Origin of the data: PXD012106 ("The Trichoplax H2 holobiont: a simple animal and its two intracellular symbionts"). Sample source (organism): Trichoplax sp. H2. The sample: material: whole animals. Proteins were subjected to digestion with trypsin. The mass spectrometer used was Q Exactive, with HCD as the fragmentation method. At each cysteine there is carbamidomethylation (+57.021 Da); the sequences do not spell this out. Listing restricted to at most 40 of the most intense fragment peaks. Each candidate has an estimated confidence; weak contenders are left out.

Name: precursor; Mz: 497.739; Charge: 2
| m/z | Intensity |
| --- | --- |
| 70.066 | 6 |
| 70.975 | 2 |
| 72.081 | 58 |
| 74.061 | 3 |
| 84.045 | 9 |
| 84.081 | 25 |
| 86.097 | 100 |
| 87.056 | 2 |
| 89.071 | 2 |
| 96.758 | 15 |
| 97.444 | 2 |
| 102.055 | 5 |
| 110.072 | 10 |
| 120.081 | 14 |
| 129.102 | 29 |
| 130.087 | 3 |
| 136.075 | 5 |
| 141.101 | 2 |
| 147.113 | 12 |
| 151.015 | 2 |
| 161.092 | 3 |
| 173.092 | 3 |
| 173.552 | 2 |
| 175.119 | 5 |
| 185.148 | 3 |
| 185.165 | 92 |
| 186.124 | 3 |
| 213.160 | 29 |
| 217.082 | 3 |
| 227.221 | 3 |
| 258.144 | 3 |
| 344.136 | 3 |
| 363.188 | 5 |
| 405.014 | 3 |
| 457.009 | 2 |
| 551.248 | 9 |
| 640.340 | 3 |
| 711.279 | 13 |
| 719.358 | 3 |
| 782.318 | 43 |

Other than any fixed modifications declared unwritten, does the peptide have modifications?
Nope.

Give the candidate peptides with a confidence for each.
VIACGMSEK - confident

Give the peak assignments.
147.113  y1 +K
363.188  y3 +SE
551.248  y5 +GM
711.279  y6 +C
782.318  y7 +A
213.160  b2 +VI
129.102  y1-18
130.087  y1-17
258.144  y2-18
185.165  a2
217.082  int SE
72.081  Imm-V
84.045  Imm-E-18
84.081  Imm-K-17
86.097  Imm-L/I
102.055  Imm-E